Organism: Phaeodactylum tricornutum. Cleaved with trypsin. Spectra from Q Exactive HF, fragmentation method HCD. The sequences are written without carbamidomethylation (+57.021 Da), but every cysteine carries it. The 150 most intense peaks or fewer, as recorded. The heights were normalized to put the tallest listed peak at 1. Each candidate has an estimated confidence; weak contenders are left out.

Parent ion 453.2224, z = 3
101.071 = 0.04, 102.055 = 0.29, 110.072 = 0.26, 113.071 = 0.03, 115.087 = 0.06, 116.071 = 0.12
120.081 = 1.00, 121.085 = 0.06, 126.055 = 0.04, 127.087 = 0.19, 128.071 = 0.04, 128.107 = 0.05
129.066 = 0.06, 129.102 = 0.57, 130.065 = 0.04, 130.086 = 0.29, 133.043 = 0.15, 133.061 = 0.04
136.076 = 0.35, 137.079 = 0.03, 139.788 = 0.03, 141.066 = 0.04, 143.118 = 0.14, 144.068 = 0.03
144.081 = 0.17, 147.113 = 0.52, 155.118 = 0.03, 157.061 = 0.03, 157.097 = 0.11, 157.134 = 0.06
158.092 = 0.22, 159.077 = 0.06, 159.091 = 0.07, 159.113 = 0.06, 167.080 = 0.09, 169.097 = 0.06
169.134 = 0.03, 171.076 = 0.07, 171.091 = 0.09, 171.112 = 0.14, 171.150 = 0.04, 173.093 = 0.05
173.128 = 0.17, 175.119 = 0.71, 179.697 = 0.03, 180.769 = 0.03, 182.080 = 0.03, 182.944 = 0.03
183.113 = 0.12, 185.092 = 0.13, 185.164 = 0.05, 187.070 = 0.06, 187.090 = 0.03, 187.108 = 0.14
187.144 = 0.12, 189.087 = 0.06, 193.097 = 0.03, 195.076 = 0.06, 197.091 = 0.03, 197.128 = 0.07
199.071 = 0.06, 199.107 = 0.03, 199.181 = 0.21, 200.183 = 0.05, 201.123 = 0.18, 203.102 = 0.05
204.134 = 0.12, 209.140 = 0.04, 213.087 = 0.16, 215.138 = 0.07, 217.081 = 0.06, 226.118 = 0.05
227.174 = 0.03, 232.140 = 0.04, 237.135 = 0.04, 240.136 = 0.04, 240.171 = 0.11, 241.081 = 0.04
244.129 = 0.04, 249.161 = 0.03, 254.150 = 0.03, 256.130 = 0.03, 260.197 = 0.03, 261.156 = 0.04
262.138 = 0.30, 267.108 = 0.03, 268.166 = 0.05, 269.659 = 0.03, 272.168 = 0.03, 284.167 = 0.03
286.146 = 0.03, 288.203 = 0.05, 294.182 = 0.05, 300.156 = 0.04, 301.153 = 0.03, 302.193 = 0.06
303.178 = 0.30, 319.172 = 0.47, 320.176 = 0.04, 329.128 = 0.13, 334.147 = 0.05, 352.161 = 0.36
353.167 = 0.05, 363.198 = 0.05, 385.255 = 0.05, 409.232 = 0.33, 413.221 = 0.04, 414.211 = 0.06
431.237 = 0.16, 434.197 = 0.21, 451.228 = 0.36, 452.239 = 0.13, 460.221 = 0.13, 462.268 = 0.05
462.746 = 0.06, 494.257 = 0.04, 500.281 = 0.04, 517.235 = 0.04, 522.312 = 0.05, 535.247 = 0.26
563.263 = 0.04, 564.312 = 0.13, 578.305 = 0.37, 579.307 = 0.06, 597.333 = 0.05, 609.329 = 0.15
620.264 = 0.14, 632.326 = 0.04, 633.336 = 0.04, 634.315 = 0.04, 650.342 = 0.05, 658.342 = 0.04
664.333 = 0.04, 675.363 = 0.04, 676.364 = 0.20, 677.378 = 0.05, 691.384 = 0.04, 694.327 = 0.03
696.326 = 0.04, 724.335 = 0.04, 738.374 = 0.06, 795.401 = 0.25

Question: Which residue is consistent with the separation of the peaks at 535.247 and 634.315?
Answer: The match is valine (V): gap 99.068, residue mass 99.068.

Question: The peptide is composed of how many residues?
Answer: Residue count: 12.

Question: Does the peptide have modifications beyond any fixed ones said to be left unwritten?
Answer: No, there is none to report.

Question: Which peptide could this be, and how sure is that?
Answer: DVHVICVTDGSR, probability 99%

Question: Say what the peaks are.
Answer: {"175.12": "y1", "319.17": "y3", "352.16": "b3", "451.23": "b4", "535.25": "y5", "110.07": "imm(H)", "158.09": "y1-NH3", "434.20": "y4", "133.04": "imm(C(cam))", "187.11": "a2", "564.31": "b5", "226.12": "b4²⁺", "353.17": "b3 iso1", "334.15": "b3-H2O", "724.34": "b6", "634.32": "y6", "320.18": "y3 iso1", "517.24": "y5-H2O", "197.09": "b2-H2O"}

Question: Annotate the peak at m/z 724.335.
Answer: The ion observed at m/z 724.335 is b6. It represents the first 6 residues (DVHVIC), charge 1+.